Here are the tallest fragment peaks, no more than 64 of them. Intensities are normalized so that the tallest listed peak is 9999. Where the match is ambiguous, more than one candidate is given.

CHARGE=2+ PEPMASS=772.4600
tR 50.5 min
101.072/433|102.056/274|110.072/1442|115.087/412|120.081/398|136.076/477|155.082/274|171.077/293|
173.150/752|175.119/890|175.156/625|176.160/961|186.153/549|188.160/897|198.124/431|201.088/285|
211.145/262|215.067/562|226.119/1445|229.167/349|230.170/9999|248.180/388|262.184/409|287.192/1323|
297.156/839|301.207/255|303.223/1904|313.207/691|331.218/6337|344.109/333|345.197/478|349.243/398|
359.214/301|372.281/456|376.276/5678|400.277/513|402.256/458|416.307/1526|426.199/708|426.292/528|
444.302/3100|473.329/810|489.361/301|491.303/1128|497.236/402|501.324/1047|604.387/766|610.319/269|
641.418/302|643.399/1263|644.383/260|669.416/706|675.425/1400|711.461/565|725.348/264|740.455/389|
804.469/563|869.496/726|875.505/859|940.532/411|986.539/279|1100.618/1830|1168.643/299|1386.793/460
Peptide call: [TMT6plex]-TLPQAEALDK[TMT6plex]
How sure: confident
Other contenders: none found
Calculated mass: 1542.9023 Da | Explained intensity: 69% | Bond coverage: 8 of 9 | Organism: Mus musculus | Neutral mass: 1542.905 Da | Residues whose order the peaks leave open: P3-Q4
Peak annotations: 101.07 Imm-Q, 102.06 Imm-E, 198.12 internal PQ-28, 201.09 internal AE, 211.15 internal LP, 226.12 internal PQ, 230.17 tag ion, 297.16 internal PQA, 303.22 a1, 331.22 b1, 376.28 y1, 416.31 a2, 426.20 internal PQAE, 426.29 b2-18, 444.30 b2, 491.30 y2, 497.24 internal PQAEA, 604.39 y3, 610.32 internal PQAEAL, 641.42 a4, 669.42 b4, 675.43 y4, 740.46 b5, 804.47 y5, 869.50 b6, 875.51 y6, 940.53 b7, 986.54 y7-17, 1100.62 y8, 1168.64 b9

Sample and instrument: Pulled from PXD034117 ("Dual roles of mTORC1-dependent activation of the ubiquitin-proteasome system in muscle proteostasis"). Biological source: Mus musculus. Cleavage enzyme: trypsin. Spectrometer: Q Exactive HF.